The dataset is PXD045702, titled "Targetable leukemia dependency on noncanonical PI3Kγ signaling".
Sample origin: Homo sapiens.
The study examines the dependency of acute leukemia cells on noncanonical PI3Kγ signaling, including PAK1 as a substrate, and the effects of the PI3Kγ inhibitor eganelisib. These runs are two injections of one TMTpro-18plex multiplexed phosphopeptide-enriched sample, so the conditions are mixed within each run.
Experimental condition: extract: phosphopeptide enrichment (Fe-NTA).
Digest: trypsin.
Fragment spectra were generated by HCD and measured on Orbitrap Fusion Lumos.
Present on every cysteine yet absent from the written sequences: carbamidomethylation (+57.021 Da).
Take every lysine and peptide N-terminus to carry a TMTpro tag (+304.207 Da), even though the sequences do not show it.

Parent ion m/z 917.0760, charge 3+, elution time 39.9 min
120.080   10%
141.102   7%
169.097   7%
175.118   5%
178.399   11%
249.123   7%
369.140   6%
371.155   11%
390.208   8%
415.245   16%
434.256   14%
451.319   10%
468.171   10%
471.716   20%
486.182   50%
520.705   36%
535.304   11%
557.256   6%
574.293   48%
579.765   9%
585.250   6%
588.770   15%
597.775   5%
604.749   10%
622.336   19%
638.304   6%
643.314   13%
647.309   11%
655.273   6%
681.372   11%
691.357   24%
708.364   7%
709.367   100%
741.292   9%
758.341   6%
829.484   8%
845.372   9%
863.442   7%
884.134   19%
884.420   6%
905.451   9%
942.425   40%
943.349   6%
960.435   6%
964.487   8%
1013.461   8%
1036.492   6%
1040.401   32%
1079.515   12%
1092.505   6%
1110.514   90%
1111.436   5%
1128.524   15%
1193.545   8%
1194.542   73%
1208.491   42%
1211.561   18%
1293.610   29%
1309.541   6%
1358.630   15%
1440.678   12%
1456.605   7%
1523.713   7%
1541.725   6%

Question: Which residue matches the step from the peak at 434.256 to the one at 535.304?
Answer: The distance between the peaks is 101.048, which fits the residue mass of threonine (T), 101.048.

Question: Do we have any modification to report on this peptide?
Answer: Yes, this peptide has phosphorylation on S18.

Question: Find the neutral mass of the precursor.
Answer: Applying (m/z − 1.00728) × 3 yields 2748.206 Da.

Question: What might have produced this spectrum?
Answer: ETSSPGTDDVFTPAPSDS(ph)PSSQR
Estimated confidence: almost certain, 99%

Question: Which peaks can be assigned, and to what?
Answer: 120.080 (imm(F)), 141.102 (internal PA-CO), 169.097 (internal PA), 175.118 (y(1)), 249.123 (internal FT), 371.155 (internal PGTD), 390.208 (y(3)), 434.256 (b(1)), 471.716 (y(9)-H3PO4 2+), 486.182 (internal PGTDD), 520.705 (y(9) 2+), 535.304 (b(2)), 574.293 (y(5)), 585.250 (internal PGTDDV), 604.749 (y(11) 2+), 622.336 (b(3)), 643.314 (y(6)-H3PO4), 655.273 (y(12) 2+), 681.372 (a(4)), 691.357 (b(4)-H2O), 709.367 (b(4)), 741.292 (y(6)), 758.341 (y(7)-H3PO4), 845.372 (y(8)-H3PO4), 863.442 (b(6)), 884.420 (p-H3PO4 3+), 942.425 (y(9)-H3PO4), 943.349 (y(8)), 964.487 (b(7)), 1013.461 (y(10)-H3PO4), 1040.401 (y(9)), 1079.515 (b(8)), 1110.514 (y(11)-H3PO4), 1111.436 (y(10)), 1194.542 (b(9)), 1208.491 (y(11)), 1211.561 (y(12)-H3PO4), 1293.610 (b(10)), 1309.541 (y(12)), 1358.630 (y(13)-H3PO4), 1440.678 (b(11)), 1456.605 (y(13)), 1523.713 (b(12)-H2O), 1541.725 (b(12))

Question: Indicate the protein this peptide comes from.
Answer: Sodium/hydrogen exchanger 1 (SLC9A1, P19634), residues 768 to 790.